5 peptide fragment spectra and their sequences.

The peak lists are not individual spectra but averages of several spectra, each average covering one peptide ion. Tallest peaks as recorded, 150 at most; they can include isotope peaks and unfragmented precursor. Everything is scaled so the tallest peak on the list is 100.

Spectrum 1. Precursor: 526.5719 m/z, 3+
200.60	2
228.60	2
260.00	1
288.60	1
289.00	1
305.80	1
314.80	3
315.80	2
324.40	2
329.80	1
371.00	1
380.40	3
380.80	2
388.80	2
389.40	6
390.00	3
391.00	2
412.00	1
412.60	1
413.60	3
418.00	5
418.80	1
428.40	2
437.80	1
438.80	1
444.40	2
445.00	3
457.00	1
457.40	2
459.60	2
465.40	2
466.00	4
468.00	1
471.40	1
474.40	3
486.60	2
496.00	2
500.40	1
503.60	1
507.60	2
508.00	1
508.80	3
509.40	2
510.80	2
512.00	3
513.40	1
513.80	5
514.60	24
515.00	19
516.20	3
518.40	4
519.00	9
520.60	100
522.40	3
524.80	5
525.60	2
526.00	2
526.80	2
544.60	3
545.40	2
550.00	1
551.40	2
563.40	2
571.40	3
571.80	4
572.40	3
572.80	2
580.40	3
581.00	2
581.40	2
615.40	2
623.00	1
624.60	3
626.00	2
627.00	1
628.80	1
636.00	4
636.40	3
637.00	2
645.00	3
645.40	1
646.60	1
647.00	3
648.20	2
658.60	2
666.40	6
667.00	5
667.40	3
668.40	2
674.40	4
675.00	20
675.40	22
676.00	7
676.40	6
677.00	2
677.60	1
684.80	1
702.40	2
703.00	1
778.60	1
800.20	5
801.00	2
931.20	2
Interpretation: DLTFHGEMQTENR (prob. 0.99)
PTMs: none
Peak annotations: 418.00 [y3 +ENR] | 519.00 [y4 +T] | 675.40 [y11^2] | 800.20 [b7] | 520.60 [parent-18^3]

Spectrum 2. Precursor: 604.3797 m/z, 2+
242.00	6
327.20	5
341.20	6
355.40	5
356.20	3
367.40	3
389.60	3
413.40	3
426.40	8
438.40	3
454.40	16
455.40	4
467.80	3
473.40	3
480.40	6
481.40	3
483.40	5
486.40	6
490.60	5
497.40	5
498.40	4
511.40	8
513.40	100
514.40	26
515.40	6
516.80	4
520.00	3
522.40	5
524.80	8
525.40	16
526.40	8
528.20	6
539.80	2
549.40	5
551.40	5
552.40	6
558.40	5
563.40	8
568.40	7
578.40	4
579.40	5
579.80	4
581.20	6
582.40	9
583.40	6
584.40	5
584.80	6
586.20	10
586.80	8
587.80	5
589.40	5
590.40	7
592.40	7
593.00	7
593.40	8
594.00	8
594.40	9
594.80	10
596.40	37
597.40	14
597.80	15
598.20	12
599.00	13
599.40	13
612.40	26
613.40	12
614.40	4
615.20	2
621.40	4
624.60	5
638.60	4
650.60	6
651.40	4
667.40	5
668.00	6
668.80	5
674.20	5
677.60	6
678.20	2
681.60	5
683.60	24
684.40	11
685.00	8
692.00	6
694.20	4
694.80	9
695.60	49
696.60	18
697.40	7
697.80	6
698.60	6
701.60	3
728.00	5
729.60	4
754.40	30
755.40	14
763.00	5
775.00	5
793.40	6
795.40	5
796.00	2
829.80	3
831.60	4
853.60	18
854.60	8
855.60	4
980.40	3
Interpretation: LGAIVAAVPQIR (prob. 0.99)
PTMs: none
Peak annotations: 513.40 [y4] | 612.40 [y5 +V] | 683.60 [y6 +A] | 754.40 [y7 +A] | 853.60 [y8 +V] | 355.40 [b4] | 454.40 [b5 +V] | 525.40 [b6 +A] | 596.40 [b7 +A] | 695.60 [b8 +V] | 594.40 [y5-18] | 578.40 [b7-18] | 677.60 [b8-18] | 426.40 [a5] | 455.40 [b5 M+1] | 514.40 [y4 M+1] | 597.40 [b7 M+1] | 613.40 [y5 M+1] | 684.40 [y6 M+1] | 696.60 [b8 M+1] | 755.40 [y7 M+1] | 854.60 [y8 M+1]

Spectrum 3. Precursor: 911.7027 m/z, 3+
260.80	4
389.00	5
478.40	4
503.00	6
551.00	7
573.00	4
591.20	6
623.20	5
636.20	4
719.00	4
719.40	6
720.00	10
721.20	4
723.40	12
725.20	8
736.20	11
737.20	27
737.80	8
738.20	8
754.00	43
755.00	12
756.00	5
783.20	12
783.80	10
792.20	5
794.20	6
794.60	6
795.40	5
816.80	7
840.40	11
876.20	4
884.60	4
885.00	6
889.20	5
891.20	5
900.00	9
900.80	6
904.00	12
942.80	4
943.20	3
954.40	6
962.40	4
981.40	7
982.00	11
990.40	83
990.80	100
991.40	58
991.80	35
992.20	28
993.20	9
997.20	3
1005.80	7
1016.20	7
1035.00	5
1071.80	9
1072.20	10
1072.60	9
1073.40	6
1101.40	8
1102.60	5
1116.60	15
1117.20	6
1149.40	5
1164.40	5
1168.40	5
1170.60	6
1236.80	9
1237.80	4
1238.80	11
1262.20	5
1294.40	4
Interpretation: DC[Carbamidomethyl]NNSYPGM[Oxidation]ITDTM[Oxidation]FC[Carbamidomethyl]AGYLEGGK (prob. 0.90)
PTMs: carbamidomethylation on C2, oxidation on M9, oxidation on M14 and carbamidomethylation on C16
Peak annotations: 723.40 [y7] | 794.60 [y8 +A] | 954.40 [y9 +C[Carbamidomethyl]] | 1101.40 [y10 +F] | 783.20 [y14^2] | 990.80 [y18^2] | 1072.20 [y19^2 +Y] | 591.20 [b5] | 754.00 [b6 +Y] | 1168.40 [b10] | 816.80 [b14^2] | 1236.80 [b21^2] | 736.20 [b6-18] | 737.20 [b6-17] | 755.00 [b6 M+1] | 1102.60 [y10 M+1]

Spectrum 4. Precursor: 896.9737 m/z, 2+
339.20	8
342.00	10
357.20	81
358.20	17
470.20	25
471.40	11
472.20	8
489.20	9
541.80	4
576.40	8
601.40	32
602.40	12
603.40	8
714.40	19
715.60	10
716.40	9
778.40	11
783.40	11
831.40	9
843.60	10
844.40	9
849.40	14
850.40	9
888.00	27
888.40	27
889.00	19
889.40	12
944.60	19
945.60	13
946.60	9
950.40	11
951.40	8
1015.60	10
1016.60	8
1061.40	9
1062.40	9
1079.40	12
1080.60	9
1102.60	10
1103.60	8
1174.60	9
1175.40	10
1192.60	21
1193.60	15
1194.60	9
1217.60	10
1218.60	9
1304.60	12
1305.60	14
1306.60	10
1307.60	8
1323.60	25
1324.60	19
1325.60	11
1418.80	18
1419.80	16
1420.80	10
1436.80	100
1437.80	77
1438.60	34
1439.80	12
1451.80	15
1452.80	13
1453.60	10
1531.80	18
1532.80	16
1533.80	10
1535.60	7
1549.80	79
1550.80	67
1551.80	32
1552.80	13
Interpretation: DLIFSDSATELMLLPK (prob. 0.99)
PTMs: none
Peak annotations: 357.20 [y3 +LPK] | 601.40 [y5 +ML] | 714.40 [y6 +L] | 843.60 [y7 +E] | 944.60 [y8 +T] | 1015.60 [y9 +A] | 1102.60 [y10 +S] | 1217.60 [y11 +D] | 1304.60 [y12 +S] | 1451.80 [y13 +F] | 489.20 [b4] | 576.40 [b5 +S] | 778.40 [b7 +DS] | 849.40 [b8 +A] | 950.40 [b9 +T] | 1079.40 [b10 +E] | 1192.60 [b11 +L] | 1323.60 [b12 +M] | 1436.80 [b13 +L] | 1549.80 [b14 +L] | 339.20 [y3-18] | 831.40 [b8-18] | 1061.40 [b10-18] | 1174.60 [b11-18] | 1305.60 [b12-18] | 1418.80 [b13-18] | 1531.80 [b14-18] | 888.00 [parent-18^2] | 358.20 [y3 M+1] | 602.40 [y5 M+1] | 715.60 [y6 M+1] | 850.40 [b8 M+1] | 945.60 [y8 M+1] | 951.40 [b9 M+1] | 1016.60 [y9 M+1] | 1080.60 [b10 M+1] | 1103.60 [y10 M+1] | 1193.60 [b11 M+1] | 1218.60 [y11 M+1] | 1306.60 [b12-18 M+1] | 1324.60 [b12 M+1] | 1419.80 [b13-18 M+1] | 1437.80 [b13 M+1] | 1452.80 [y13 M+1] | 1532.80 [b14-18 M+1] | 1550.80 [b14 M+1]

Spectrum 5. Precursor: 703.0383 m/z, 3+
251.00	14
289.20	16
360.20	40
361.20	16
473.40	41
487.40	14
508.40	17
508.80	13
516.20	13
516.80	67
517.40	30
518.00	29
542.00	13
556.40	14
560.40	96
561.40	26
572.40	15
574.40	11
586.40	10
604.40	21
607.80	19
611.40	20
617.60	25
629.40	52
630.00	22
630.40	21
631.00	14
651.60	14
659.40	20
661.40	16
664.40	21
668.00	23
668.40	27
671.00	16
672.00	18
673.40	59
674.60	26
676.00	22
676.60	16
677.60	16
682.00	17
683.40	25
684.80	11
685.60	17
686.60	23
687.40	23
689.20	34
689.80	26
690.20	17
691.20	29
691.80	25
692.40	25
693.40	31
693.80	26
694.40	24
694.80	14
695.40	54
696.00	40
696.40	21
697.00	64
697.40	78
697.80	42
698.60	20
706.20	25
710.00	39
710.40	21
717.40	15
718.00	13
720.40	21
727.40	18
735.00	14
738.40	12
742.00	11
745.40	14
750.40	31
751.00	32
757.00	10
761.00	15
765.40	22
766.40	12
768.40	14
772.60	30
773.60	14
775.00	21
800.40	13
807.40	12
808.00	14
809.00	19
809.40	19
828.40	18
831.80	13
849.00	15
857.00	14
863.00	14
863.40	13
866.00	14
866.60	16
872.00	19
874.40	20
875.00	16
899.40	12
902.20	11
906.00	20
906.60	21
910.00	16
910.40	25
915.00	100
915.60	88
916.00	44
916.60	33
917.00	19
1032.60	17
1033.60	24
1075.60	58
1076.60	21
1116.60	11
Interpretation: FMSELNKPGAPYVLSLANR (prob. 0.99)
PTMs: none
Peak annotations: 289.20 [y2 +NR] | 360.20 [y3 +A] | 473.40 [y4 +L] | 560.40 [y5 +S] | 673.40 [y6 +L] | 772.60 [y7 +V] | 1032.60 [y9 +PY] | 516.80 [y9^2] | 629.40 [y12^2 +PGA] | 693.40 [y13^2 +K] | 750.40 [y14^2 +N] | 915.00 [y17^2 +SEL] | 1075.60 [b10] | 668.40 [b12^2 +PY] | 718.00 [b13^2 +V] | 910.00 [b17^2] | 697.40 [parent-18^3] | 561.40 [y5 M+1] | 674.60 [y6 M+1] | 773.60 [y7 M+1] | 1076.60 [b10 M+1]

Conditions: Sample organism: Danio rerio. Acquired with CID fragmentation. Low-resolution MS/MS; allow 0.5 m/z on fragment masses.